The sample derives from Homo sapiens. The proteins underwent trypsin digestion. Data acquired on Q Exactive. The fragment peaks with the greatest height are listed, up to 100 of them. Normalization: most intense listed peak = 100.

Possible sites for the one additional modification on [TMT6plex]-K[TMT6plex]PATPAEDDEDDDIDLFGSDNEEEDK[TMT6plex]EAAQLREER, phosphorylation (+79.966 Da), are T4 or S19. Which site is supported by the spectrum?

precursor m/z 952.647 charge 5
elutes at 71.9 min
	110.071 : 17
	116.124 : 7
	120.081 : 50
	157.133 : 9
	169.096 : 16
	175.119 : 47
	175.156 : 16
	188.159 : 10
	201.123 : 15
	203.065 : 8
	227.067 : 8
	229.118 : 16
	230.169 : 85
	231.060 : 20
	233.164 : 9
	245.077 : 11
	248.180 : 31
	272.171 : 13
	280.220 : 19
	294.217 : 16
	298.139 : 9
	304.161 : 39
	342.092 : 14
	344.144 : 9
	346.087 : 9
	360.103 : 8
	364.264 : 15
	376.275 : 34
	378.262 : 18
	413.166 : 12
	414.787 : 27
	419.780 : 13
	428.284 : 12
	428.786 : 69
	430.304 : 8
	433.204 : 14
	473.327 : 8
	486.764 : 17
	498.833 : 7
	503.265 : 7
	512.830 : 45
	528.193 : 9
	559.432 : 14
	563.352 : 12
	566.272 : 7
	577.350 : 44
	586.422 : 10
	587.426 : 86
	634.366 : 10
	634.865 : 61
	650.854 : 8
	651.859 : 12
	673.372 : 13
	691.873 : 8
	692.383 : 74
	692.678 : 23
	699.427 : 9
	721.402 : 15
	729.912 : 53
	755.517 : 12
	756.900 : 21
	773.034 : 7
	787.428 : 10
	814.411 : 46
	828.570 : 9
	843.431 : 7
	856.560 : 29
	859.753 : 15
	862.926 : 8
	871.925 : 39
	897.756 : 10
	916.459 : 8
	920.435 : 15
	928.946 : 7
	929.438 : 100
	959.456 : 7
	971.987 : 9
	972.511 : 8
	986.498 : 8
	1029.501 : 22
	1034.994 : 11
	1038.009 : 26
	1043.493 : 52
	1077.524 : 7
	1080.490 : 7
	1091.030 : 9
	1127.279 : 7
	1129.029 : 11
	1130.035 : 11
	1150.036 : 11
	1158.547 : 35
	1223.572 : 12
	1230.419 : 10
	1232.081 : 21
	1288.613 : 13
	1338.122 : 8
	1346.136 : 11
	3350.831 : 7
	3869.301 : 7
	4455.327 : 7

Placement on S19 fits b4 2+ at 428.786, b9 2+ at 692.383 and b13 2+ at 929.438; placement on T4 does not. The modified residue is S19: [TMT6plex]-K[TMT6plex]PATPAEDDEDDDIDLFGS[Phospho]DNEEEDK[TMT6plex]EAAQLREER.

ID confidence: 99%
Peak annotations: imm(F) = 120.081, internal-PA = 169.096, y1 = 175.119, internal-DI-CO = 201.123, internal-DD-CO = 203.065, internal-ED-H2O = 227.067, internal-DI = 229.118, intact tag = 230.169, internal-DD = 231.060, internal-ED = 245.077, b1 2+ = 294.217, internal-PAE = 298.139, y2 = 304.161, internal-EDD-H2O = 342.092, internal-DDI = 344.144, internal-DDD = 346.087, internal-EDD = 360.103, b3 2+ = 378.262, internal-PAED = 413.166, b4-H2O 2+ = 419.780, b4 2+ = 428.786, y3 = 433.204, y8 2+ = 486.764, b6 2+ = 512.830, internal-PAEDD = 528.193, a1 = 559.432, b7 2+ = 577.350, b1 = 587.426, b8 2+ = 634.865, internal-DK[TMT6plex]EA = 673.372, b9 2+ = 692.383, y10-NH3 2+ = 721.402, y10 2+ = 729.912, b3 = 755.517, b10 2+ = 756.900, y11 2+ = 787.428, b11 2+ = 814.411, a4 = 828.570, y12-NH3 2+ = 843.431, b4 = 856.560, b12-H2O 2+ = 862.926, b12 2+ = 871.925, b13-H2O 2+ = 920.435, b13 2+ = 929.438, y14-H2O 2+ = 971.987, y8 = 972.511, y15-NH3 2+ = 1029.501, y15 2+ = 1038.009, b15 2+ = 1043.493, b16-H2O 2+ = 1091.030, y17-H3PO4 2+ = 1130.035, y18-H3PO4 2+ = 1158.547, y19-H3PO4 2+ = 1232.081, y20-H3PO4 2+ = 1288.613, y21-H3PO4 2+ = 1346.136